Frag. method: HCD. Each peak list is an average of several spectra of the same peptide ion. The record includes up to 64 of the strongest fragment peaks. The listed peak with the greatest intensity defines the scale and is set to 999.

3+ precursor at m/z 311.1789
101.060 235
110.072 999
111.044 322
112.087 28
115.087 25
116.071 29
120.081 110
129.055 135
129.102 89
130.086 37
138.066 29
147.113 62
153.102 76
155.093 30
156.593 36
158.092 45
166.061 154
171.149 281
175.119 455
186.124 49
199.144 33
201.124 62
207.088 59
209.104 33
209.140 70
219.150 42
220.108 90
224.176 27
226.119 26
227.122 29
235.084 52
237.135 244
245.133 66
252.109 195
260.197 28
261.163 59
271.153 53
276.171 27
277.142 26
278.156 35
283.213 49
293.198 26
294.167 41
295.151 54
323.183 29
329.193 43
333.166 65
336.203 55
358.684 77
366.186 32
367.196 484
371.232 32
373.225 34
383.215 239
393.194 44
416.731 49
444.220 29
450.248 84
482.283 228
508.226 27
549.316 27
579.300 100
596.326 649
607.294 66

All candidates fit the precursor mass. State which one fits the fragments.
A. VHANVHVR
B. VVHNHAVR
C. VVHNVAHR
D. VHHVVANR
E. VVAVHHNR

The answer is C.

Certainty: secure
Ion assignments: 110.07 Imm-H; 596.33 y5; 367.20 y6++; 175.12 y1; 171.15 a2; 237.14 internal VH; 383.22 y3; 482.28 y4; 252.11 internal HN; 579.30 y5-NH3; 450.25 b4; 358.68 y6-NH3++; 209.14 internal VH-CO; 245.13 y6+++; 336.20 b3; 295.15 y2-NH3; 416.73 y7++; 158.09 y1-NH3; 294.17 y2-H2O; 156.59 y2++; 278.16 y7+++; 209.10 internal AH; 199.14 b2; 366.19 y3-NH3; 112.09 Imm-R-NH3; 549.32 b5